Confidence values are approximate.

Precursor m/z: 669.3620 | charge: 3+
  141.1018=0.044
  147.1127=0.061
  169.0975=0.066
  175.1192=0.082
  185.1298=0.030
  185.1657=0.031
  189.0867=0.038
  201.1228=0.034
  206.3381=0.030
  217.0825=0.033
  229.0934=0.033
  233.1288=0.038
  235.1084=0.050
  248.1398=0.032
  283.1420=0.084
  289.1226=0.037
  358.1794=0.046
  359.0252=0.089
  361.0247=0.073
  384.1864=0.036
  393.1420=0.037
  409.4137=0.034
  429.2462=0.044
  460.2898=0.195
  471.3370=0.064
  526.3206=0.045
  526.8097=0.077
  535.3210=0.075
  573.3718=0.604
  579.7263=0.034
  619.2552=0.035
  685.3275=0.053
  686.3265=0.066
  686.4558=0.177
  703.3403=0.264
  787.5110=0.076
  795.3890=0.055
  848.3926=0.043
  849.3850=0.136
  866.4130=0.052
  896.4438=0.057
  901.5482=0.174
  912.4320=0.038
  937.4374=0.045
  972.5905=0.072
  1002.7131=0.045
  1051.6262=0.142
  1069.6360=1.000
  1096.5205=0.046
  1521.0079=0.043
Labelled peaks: 175.1192 y1+ +R, 460.2898 y4+ +ATL, 573.3718 y5+ +I, 686.4558 y6+ +I, 787.5110 y7+ +T, 901.5482 y8+ +N, 972.5905 y9+ +A, 1069.6360 y10+ +P, 535.3210 y10++, 703.3403 b6+, 866.4130 b7+ +Y, 937.4374 b8+ +A, 1051.6262 y10-H2O+, 526.3206 y10-H2O++, 526.8097 y10-NH3++, 358.1794 b3-NH3+, 685.3275 b6-H2O+, 848.3926 b7-H2O+, 849.3850 b7-NH3+, 248.1398 a2+, 141.1018 int AP-CO, 169.0975 int AP, 185.1298 int IA, 235.1084 int YA, 283.1420 int PAN, 384.1864 int PANT, 393.1420 int DNY
Rank 1: QFVVDNYAPANTIIATLR (0.99)
PTMs: none; Cleavages seen: 10 of 17; Observed mass: 2005.064 Da

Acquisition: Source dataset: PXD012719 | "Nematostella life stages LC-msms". The sample derives from Nematostella vectensis. Digestion: trypsin. For these measurements the instrument was Q Exactive. These are deconvoluted peaks, so an ion of higher charge, the precursor included, can appear at its 1+ m/z.